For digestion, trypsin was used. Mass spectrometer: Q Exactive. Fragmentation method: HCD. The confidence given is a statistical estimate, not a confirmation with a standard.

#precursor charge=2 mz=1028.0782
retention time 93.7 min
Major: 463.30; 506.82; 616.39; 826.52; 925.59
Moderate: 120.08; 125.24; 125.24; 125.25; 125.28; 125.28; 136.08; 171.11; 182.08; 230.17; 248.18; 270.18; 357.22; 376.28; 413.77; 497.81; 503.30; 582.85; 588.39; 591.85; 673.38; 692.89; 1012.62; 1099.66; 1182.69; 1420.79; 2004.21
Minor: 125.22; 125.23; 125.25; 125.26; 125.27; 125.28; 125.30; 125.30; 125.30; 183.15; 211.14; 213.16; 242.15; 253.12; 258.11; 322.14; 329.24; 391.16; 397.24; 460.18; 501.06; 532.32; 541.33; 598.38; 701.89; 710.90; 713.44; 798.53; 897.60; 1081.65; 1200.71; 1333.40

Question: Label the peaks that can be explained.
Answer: Y immonium 136.08 | internal GL 171.11 | y1 182.08 | internal LP-CO 183.15 | internal LP 211.14 | internal LV 213.16 | tag ion 230.17 | internal LGA 242.15 | y2 253.12 | internal GLV 270.18 | internal TYG 322.14 | b1 329.24 | internal PLVS 397.24 | b3 503.30 | a4 588.39 | b4-H2O 598.38 | b4 616.39 | b5 713.44 | a6 798.53 | b6 826.52 | a7 897.60 | b7 925.59 | b8 1012.62 | b9-H2O 1081.65 | b9 1099.66 | b10-H2O 1182.69 | b10 1200.71 | b12 1420.79

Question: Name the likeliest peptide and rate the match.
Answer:
  (tmt)-VSSLPLVSSTYGLVLGAY (0.99)

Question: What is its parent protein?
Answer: Perilipin (plin2, A0A8C4Z2P8), residues 16 to 33.

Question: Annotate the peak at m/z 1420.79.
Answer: m/z 1420.79 is identified as b12, representing the first 12 residues (VSSLPLVSSTYG), charge 1+.

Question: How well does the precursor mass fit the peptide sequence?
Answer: The theoretical m/z is 1028.0824, which gives an error of -4.1 ppm.

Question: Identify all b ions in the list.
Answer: b1, b3, b4, b5, b6, b7, b8, b9, b10 and b12.